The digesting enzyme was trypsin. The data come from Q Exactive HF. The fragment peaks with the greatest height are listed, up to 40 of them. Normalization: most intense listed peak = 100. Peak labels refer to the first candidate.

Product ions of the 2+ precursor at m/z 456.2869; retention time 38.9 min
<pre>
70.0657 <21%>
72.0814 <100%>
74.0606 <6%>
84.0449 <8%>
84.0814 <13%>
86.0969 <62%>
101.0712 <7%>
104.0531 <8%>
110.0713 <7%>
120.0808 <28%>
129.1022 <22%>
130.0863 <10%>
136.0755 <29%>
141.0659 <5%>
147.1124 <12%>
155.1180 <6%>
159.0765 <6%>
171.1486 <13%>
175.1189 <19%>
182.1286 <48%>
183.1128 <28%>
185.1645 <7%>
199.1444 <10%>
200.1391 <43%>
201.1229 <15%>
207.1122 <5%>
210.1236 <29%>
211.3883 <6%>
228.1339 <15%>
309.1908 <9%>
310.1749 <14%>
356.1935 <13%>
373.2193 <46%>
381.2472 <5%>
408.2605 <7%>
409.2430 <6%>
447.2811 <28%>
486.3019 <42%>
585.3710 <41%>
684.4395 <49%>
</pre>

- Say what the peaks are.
  175.1189: y1 +R | 373.2193: y3 +PT | 486.3019: y4 +L | 585.3710: y5 +V | 684.4395: y6 +V | 228.1339: b2 +QV | 356.1935: y3-NH3 | 210.1236: b2-H2O | 309.1908: b3-H2O | 310.1749: b3-NH3 | 408.2605: b4-H2O | 409.2430: b4-NH3 | 101.0712: a1 | 200.1391: a2 | 447.2811: p-H2O++ | 171.1486: int(VV-CO) | 199.1444: int(VV) | 70.0657: Imm-P | 72.0814: Imm-V | 74.0606: Imm-T | 84.0449: Imm-Q-NH3 | 86.0969: Imm-L/I

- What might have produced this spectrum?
  QVVVLPTR
P(correct): 99%